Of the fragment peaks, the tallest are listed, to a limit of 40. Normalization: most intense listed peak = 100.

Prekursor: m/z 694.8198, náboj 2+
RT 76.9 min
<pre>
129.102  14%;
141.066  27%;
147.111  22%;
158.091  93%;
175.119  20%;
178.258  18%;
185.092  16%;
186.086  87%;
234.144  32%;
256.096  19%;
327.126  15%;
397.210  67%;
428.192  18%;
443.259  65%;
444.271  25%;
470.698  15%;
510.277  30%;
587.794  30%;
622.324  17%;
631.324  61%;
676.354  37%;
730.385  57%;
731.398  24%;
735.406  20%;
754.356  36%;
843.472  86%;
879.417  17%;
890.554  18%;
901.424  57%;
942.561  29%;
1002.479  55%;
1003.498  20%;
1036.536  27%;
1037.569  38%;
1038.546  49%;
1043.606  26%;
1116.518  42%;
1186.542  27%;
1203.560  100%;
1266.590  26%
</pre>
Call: NASNTFEDIYSK
Reliability: 99%
Chemical formula: C60H89N15O23; Monoisotopic mass: 1387.6256 Da; Mass error: -0.4 ppm; Bonds covered: 8 of 11; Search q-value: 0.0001; Neutral mass: 1387.625 Da
Peak annotations: y1-H2O = 129.102; y1 = 147.111; a2 = 158.091; b2 = 186.086; y2 = 234.144; b3-NH3 = 256.096; y3 = 397.210; y6 = 754.356; y7 = 901.424; y8 = 1002.479; y9 = 1116.518; y10-NH3 = 1186.542; y10 = 1203.560

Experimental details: enzyme=trypsin. Fragmentation method: HCD.